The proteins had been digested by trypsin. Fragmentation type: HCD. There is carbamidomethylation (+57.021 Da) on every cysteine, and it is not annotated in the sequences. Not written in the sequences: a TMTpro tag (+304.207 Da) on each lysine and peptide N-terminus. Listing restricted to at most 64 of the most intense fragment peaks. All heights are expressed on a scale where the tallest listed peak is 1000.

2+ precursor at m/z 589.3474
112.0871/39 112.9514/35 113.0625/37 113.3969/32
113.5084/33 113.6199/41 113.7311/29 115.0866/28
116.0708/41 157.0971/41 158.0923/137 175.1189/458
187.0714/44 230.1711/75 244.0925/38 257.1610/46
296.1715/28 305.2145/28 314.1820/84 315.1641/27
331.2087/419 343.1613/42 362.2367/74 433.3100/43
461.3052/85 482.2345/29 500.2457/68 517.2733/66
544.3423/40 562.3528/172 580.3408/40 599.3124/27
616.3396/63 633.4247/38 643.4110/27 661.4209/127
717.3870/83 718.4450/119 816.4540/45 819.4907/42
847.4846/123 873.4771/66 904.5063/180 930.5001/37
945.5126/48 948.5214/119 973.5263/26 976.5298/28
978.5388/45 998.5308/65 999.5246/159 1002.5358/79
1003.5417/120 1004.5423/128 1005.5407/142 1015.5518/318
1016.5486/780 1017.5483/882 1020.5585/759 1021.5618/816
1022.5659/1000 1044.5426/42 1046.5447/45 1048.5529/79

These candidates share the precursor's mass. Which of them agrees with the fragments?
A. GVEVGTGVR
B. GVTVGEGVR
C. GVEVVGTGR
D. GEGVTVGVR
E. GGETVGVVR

It is B, GVTVGEGVR.

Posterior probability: 99%
Annotated peaks: 175.1189 y_1 | 331.2087 y_3 | 904.5063 b_7 | 562.3528 b_3 | 158.0923 y_1-NH3 | 661.4209 b_4 | 847.4846 b_6 | 718.4450 b_5 | 461.3052 b_2 | 314.1820 y_3-NH3 | 717.3870 y_7 | 362.2367 b_1 | 500.2457 y_5-NH3 | 517.2733 y_5 | 616.3396 y_6 | 257.1610 y_2-NH3 | 816.4540 y_8 | 433.3100 a_2 | 819.4907 a_6 | 343.1613 VGEG internal | 544.3423 b_3-H2O | 580.3408 parent-H2O++ | 112.0871 immonium R-NH3 | 244.0925 GEG internal | 633.4247 a_4 | 305.2145 intact tag | 643.4110 b_4-H2O | 599.3124 y_6-NH3